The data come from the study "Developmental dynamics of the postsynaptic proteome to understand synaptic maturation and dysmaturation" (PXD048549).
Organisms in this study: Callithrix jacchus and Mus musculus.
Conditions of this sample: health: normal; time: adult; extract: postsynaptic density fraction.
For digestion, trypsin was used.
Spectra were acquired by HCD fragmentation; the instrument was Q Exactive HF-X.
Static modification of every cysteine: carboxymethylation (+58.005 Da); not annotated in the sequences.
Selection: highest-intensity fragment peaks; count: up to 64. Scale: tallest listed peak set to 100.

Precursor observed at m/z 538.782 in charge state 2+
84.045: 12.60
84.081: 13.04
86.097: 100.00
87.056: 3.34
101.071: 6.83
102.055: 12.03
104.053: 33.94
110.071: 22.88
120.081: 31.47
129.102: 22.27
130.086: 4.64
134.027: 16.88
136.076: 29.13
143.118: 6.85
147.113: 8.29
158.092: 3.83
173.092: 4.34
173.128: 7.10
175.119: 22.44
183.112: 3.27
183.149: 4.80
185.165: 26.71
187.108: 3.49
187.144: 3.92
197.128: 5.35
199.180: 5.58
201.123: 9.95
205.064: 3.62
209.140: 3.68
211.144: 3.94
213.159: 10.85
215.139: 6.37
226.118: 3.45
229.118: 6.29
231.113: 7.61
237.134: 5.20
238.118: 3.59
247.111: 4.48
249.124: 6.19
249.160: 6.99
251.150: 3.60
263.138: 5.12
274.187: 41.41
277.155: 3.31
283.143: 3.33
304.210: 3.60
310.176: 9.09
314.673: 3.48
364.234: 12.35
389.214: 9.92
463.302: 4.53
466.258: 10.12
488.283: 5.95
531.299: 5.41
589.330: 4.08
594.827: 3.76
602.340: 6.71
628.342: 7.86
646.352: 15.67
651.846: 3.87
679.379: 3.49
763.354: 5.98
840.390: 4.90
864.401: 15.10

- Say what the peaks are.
  175.119 y1 +R, 531.299 y4 +AVW, 602.340 y5 +A, 763.354 y6 +C, 864.401 y7 +T, 213.159 b2 +VL, 158.092 y1-NH3, 185.165 a2, 86.097 L/I immonium

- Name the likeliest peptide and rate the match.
  VLTCAAVWR, probability 0.99
Likely interfering peptide: LLHVSECMGTVDVR, 3+, precursor 539.60. Ions: 274.187 y2, 364.234 b3, 389.214 y3, 463.302 b4, 488.283 y4, 589.330 y5, 646.352 y6, 679.379 b6, 840.390 b7